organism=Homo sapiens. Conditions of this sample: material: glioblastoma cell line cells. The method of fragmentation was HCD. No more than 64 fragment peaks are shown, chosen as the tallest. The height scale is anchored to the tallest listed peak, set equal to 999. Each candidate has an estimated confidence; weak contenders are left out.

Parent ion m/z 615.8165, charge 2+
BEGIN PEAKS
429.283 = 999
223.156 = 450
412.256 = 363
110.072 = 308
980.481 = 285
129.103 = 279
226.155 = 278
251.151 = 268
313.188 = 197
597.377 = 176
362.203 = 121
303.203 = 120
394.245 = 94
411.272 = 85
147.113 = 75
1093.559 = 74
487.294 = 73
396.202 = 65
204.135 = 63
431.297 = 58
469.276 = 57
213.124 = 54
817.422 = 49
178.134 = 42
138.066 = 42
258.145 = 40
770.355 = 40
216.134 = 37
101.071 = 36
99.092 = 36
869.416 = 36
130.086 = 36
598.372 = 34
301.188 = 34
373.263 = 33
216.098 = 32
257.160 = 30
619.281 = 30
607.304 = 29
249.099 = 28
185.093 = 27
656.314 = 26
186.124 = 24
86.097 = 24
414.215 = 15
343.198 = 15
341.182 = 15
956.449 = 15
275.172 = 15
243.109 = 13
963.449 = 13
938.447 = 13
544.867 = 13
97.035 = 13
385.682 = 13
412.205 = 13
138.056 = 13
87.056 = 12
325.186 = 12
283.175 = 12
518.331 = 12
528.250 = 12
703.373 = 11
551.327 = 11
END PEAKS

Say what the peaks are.
y1: 147.113
y2: 275.172
y3: 362.203
y6: 703.373
y7: 817.422
y8: 980.481
y9: 1093.559
b2: 251.151
b3: 414.215
b4: 528.250
b5: 656.314
b6: 770.355
b6++: 385.682
b7: 869.416
b8: 956.449
y1-H2O: 129.103
y1-NH3: 130.086
y2-H2O: 257.160
y2-NH3: 258.145
y8-NH3: 963.449
b3-H2O: 396.202
b8-H2O: 938.447
a2: 223.156
prec-NH3++: 607.304
imm L/I: 86.097
imm N: 87.056
imm Q: 101.071
imm H: 110.072

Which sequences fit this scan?
HIYNQNVSQK
Estimated probability: 99%

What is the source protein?
Proton-transporting V-type ATPase complex assembly regulator TMEM9 (TMEM9, Q9P0T7), residues 42 to 51.

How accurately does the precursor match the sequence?
Theoretical m/z = 615.8149, thus error = +2.6 ppm.

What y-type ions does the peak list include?
y1, y2, y3, y6, y7, y8 and y9.